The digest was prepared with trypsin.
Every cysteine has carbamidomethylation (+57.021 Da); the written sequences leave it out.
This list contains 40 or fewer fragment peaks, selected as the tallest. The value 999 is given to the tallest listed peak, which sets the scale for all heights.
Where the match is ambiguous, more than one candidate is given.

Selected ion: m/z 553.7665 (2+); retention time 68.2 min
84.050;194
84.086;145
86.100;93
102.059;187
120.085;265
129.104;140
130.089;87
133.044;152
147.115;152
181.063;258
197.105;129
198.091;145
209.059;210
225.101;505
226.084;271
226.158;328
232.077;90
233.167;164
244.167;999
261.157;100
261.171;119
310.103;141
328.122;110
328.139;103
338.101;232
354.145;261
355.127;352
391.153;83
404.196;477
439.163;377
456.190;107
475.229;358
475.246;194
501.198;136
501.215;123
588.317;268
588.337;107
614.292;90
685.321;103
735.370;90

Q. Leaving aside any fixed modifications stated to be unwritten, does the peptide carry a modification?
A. No, none.

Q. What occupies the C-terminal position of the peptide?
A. Lysine, i.e. K.

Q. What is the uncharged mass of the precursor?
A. (m/z − 1.00728) × 2 = 1105.518 Da.

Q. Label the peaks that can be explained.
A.
147.115: y1
244.167: y2
404.196: y3
475.229: y4
588.317: y5
129.104: y1-H2O
225.101: b2-H2O
226.084: b2-NH3
354.145: b3-H2O
355.127: b3-NH3
501.215: b4-H2O
614.292: b5-H2O
685.321: b6-H2O
232.077: int(AC)
233.167: int(FL-CO)
261.157: int(FL)
133.044: Imm-C(cam)

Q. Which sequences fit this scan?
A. QNEFLACPK 0.99

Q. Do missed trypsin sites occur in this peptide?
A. No missed sites.

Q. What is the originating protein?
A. Arginine decarboxylase (AA977_04680, A0A1A9HD94, Helicobacter pylori), residues 175 to 183 (not unique: other genes encoding it, 6).